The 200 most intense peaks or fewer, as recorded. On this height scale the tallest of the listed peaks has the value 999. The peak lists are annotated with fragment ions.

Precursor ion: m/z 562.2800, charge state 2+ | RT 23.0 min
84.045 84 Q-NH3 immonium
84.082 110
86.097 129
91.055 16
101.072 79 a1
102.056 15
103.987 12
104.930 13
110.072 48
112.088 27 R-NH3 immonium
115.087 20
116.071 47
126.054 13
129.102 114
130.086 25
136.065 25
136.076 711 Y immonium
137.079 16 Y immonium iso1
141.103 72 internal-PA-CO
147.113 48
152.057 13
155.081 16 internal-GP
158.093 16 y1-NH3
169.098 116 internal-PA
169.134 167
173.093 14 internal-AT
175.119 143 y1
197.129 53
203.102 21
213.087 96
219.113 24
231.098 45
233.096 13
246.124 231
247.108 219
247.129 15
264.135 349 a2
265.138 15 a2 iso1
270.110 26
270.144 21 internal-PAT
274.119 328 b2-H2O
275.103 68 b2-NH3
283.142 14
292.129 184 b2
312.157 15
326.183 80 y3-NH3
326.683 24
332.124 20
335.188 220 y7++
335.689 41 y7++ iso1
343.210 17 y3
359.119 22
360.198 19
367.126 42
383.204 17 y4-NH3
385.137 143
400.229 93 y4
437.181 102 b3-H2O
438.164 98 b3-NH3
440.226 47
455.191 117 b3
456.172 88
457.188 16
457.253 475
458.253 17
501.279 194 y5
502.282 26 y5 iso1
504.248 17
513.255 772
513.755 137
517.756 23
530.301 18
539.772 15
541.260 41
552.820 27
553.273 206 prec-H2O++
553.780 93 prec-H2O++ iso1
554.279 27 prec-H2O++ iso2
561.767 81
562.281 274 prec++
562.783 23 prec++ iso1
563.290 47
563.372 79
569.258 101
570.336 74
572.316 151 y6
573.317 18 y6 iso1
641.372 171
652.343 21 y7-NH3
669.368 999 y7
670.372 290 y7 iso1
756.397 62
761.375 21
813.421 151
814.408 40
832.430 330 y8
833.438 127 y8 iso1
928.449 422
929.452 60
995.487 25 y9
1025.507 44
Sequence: QYYPATGPAR
Match probability: 99%
PTMs: none
Precursor mass error: -0.3 ppm
Matched intensity: 54%
Bond coverage: 8 of 9
Precursor neutral mass: 1122.545 Da

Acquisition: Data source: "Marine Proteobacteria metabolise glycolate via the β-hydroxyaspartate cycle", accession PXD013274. Source species: Paracoccus denitrificans PD1222. Peptides were generated by digestion with trypsin. The peptides were measured on Q Exactive.